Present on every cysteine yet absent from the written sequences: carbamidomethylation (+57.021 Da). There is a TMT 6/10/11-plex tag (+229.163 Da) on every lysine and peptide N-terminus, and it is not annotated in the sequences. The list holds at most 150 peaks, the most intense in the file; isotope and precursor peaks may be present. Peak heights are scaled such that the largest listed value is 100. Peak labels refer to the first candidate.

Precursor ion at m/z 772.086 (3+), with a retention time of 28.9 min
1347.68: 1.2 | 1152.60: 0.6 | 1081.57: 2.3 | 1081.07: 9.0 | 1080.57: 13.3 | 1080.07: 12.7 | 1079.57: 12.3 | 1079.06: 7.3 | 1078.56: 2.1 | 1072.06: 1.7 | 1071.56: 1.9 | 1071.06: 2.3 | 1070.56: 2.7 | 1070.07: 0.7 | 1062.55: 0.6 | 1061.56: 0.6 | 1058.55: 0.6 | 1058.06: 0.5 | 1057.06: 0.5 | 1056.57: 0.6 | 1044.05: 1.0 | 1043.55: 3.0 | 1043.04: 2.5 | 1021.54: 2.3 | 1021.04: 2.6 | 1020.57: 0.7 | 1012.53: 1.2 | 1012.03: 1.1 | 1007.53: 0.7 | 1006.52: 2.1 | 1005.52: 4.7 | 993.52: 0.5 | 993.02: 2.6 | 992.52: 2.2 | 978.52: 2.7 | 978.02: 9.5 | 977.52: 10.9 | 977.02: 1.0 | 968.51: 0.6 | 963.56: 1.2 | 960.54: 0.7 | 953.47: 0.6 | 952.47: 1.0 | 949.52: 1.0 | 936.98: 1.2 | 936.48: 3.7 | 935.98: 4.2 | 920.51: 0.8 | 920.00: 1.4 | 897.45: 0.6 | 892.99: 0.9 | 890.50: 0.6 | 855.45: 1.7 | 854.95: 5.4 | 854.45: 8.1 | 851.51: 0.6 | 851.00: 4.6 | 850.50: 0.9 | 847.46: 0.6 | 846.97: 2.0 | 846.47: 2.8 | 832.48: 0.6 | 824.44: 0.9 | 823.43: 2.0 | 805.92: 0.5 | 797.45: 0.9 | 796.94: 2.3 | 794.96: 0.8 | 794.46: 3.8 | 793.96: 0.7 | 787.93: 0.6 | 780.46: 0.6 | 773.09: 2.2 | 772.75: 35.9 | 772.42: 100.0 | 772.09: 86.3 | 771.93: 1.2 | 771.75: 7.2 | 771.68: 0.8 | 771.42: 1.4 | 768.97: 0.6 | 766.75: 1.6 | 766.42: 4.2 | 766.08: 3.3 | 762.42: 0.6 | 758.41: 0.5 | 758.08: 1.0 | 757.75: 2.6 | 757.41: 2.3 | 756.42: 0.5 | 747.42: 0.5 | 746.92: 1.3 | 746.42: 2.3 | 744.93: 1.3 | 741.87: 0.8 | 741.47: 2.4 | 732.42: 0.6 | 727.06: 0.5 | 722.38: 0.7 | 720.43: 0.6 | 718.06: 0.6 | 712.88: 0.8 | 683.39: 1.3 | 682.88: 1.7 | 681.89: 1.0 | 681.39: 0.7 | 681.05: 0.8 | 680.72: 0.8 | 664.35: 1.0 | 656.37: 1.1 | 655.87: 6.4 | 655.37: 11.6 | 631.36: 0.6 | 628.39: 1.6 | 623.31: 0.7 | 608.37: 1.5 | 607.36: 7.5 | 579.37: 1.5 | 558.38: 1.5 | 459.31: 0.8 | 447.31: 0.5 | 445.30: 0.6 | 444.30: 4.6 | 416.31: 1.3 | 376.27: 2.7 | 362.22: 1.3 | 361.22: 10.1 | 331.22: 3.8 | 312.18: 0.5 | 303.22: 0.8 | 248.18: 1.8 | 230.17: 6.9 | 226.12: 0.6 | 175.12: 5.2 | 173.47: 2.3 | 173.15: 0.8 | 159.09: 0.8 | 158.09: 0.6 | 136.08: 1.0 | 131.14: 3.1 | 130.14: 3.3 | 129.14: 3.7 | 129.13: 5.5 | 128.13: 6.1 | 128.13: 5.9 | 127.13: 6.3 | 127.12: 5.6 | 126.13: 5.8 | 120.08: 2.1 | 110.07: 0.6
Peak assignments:
175.12,y1
361.22,y3
623.31,y5
722.38,y6
823.43,y7
952.47,y8
655.37,y9^2+
712.88,y10^2+
805.92,y11^2+
854.45,y12^2+
935.98,y13^2+
992.52,y14^2+
331.22,b1
444.30,b2
607.36,b3
890.50,b5
1005.52,b6
681.89,b7^2+
746.42,b8^2+
796.94,b9^2+
846.47,b10^2+
920.00,b11^2+
977.52,b12^2+
1021.04,b13^2+
1070.56,b14^2+
158.09,y1-NH3
787.93,b9-H2O^2+
968.51,b12-H2O^2+
1012.03,b13-H2O^2+
1061.56,b14-H2O^2+
303.22,a1
416.31,a2
579.37,a3
766.08,parent-H2O^3+
772.09,parent^3+
756.42,internal-PWDK
120.08,imm(F)
136.08,imm(Y)
159.09,imm(W)
230.17,whole tag
126.13,reporter
127.12,reporter
127.13,reporter
128.13,reporter
128.13,reporter
129.13,reporter
129.14,reporter
130.14,reporter
131.14,reporter
362.22,y3 isotope
445.30,b2 isotope
608.37,b3 isotope
655.87,y9^2+ isotope
656.37,y9^2+ 2nd isotope
746.92,b8^2+ isotope
747.42,b8^2+ 2nd isotope
766.42,parent-H2O^3+ isotope
766.75,parent-H2O^3+ 2nd isotope
772.42,parent^3+ isotope
772.75,parent^3+ 2nd isotope
773.09,parent^3+ 3rd isotope
797.45,b9^2+ isotope
846.97,b10^2+ isotope
854.95,y12^2+ isotope
855.45,y12^2+ 2nd isotope
920.51,b11^2+ isotope
936.48,y13^2+ isotope
936.98,y13^2+ 2nd isotope
953.47,y8 isotope
978.02,b12^2+ isotope
978.52,b12^2+ 2nd isotope
993.02,y14^2+ isotope
993.52,y14^2+ 2nd isotope
1006.52,b6 isotope
1007.53,b6 2nd isotope
1012.53,b13-H2O^2+ isotope
1021.54,b13^2+ isotope
1071.06,b14^2+ isotope
1071.56,b14^2+ 2nd isotope
1072.06,b14^2+ 3rd isotope
Proposed peptide: TIYPWDKETVFN(+0.98)SVR
How sure: almost certain, 99%
Lower-ranked matches: none in contention
Mods: deamidation on N12
Theoretical neutral mass: 2313.2411 Da
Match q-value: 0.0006

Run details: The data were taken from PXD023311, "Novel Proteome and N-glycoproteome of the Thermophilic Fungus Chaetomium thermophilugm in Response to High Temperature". Source species: Thermochaetoides thermophila. Conditions of this sample: strain: CGMCC 3.17990; material: mycelium; medium: CCM medium; time: 3 days growth; temperature: 30, 50 and 55 °C mixed in one TMT set; fraction: 11. The protease used was trypsin. Note that the data were acquired on Q Exactive Plus with HCD fragmentation.